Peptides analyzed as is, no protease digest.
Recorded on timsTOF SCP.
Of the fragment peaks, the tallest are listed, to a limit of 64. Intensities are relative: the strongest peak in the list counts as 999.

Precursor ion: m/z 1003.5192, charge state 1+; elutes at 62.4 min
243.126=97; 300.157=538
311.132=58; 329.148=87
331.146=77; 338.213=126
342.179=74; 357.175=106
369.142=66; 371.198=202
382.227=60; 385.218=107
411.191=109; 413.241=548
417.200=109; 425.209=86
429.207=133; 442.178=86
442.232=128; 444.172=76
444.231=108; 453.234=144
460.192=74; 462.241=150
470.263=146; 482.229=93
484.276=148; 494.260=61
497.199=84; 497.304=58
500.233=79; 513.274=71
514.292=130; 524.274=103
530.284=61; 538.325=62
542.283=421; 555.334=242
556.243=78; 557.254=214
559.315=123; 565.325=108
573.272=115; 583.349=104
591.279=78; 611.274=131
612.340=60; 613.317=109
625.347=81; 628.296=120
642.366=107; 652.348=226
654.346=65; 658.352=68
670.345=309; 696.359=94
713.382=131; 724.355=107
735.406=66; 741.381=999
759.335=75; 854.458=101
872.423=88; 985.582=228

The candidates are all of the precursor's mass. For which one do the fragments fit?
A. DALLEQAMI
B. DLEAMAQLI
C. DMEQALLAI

Candidate A. How many b and y ions match? 8 for A, 3 for B and 1 for C.

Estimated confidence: almost certain, 99%
Marked peaks: b3 = 300.157; int. EQA-H2O = 311.132; int. EQA = 329.148; int. QAM = 331.146; int. LEQ = 371.198; b4 = 413.241; int. LEQA = 442.232; y4-H2O = 444.231; int. EQAM = 460.192; y4 = 462.241; int. LLEQ = 484.276; a5 = 514.292; b5-H2O = 524.274; b5 = 542.283; y5-H2O = 573.272; y5 = 591.279; b6 = 670.345; a7 = 713.382; b7-NH3 = 724.355; b7 = 741.381; b8 = 872.423